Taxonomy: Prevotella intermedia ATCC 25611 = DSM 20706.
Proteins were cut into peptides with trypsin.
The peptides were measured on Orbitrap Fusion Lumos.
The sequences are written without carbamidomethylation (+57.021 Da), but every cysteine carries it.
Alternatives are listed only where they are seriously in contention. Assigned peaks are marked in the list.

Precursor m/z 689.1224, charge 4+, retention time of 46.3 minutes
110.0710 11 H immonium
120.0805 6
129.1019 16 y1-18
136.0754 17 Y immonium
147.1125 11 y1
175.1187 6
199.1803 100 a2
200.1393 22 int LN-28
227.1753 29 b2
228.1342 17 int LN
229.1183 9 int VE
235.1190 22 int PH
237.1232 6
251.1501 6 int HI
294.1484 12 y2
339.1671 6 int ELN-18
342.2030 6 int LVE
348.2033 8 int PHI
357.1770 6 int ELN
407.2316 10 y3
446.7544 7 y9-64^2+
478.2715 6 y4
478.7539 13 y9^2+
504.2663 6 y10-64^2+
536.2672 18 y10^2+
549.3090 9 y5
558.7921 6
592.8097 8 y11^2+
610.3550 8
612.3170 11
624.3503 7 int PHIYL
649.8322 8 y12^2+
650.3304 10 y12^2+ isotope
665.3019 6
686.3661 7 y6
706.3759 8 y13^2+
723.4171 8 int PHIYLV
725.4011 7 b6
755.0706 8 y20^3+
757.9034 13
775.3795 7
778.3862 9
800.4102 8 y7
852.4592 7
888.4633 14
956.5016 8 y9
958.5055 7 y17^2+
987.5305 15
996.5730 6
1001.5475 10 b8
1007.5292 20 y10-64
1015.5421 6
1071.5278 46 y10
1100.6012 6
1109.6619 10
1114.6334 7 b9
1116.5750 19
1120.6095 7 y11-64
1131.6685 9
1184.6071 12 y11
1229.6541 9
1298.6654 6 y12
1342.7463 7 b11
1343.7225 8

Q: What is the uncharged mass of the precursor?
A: It is 2752.460 Da, since (m/z − 1.00728) × 4 gives that value.

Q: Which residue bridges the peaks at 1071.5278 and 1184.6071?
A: Measured gap 113.0793 versus residue mass 113.0841: a match to leucine or isoleucine (L/I).

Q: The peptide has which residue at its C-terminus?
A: K (lysine).

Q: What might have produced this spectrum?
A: LIYTPHIYLVELNIDGVNHAAIM(+15.99)K 99%

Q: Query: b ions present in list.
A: b2, b6, b8, b9 and b11.

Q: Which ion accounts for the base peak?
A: Assignment for m/z 199.1803: a2, i.e. the first 2 residues (LI), charge 1+, minus CO.

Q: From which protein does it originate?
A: Large ribosomal subunit protein bL25 (rplY, A0A2M8TU77), residues 57 to 80.